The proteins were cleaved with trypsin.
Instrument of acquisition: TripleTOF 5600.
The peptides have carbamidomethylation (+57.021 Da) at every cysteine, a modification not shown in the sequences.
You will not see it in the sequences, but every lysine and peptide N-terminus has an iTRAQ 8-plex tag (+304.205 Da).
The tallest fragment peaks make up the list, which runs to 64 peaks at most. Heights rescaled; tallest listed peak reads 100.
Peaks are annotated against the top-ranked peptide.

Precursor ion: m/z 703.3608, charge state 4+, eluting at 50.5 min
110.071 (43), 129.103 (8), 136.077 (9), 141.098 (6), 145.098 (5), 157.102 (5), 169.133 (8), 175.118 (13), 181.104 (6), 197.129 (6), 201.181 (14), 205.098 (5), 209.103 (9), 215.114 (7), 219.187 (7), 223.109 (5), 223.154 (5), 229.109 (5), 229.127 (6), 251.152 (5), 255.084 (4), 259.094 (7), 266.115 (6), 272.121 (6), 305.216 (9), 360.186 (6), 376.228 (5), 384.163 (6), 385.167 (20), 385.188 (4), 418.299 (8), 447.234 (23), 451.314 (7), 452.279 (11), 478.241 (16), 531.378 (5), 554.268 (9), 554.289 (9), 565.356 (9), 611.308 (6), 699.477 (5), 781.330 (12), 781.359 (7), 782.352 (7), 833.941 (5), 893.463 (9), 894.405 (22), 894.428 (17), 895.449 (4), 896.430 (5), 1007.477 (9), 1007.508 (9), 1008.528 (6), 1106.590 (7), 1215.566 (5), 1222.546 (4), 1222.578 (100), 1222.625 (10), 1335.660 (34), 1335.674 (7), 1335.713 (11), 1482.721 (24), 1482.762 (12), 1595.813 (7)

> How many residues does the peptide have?
A total of 22 residues.

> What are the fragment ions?
immonium H at 110.071; y1 at 175.118; int AH at 209.103; y2-NH3 at 229.127; b5^2 at 447.234; y4 at 478.241; b7^2 at 554.289; y7 at 781.330; b12^2 at 833.941; b5 at 893.463; y8 at 894.428; y9 at 1007.508; b8 at 1222.578; b9 at 1335.674; b10 at 1482.721; b11 at 1595.813

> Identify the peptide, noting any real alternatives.
RESTDVDDLFIAHIIGMDTMAR [99%]

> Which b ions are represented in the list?
b5, b7, b8, b9, b10, b11 and b12.

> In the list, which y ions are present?
y1, y4, y7, y8 and y9.